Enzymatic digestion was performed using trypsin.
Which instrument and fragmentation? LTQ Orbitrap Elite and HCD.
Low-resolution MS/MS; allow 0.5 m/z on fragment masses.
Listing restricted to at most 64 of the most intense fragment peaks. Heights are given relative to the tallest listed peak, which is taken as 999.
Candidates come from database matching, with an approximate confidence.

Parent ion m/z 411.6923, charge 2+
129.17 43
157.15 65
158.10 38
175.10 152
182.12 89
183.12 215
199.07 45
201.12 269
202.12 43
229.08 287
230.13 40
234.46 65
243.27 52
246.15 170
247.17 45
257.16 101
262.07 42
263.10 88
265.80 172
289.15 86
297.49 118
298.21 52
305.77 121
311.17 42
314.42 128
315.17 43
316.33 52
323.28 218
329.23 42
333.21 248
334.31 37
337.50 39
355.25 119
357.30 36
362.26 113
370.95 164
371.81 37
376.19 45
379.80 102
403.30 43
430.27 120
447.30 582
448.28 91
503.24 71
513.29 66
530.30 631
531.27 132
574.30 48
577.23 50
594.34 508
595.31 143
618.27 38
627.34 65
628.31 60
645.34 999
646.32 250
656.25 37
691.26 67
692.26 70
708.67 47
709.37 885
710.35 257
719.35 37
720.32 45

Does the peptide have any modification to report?
Yes, it bears oxidation on M3.

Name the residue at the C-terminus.
It is arginine (R).

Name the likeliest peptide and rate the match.
LDM[+15.9949]NSAR - 99%

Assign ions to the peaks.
[(709.37, "y(6)"), (447.30, "y(4)"), (594.34, "y(5)"), (229.08, "b(2)"), (201.12, "a(2)"), (710.35, "y(6) iso1"), (333.21, "y(3)"), (246.15, "y(2)"), (175.10, "y(1)"), (595.31, "y(5) iso1"), (430.27, "y(4)-NH3"), (355.25, "y(6)++"), (448.28, "y(4) iso1"), (692.26, "y(6)-NH3"), (691.26, "y(6)-H2O"), (157.15, "y(1)-H2O"), (376.19, "b(3)"), (315.17, "y(3)-H2O")]

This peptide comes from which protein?
Phage shock protein A, PspA (Ccel_0025, B8I3T6, Ruminiclostridium cellulolyticum), residues 207 to 213.

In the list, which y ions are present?
y1, y2, y3, y4, y5 and y6.

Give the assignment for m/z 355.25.
What appears at m/z 355.25 is y(6)++, namely the last 6 residues (DMNSAR), charge 2+.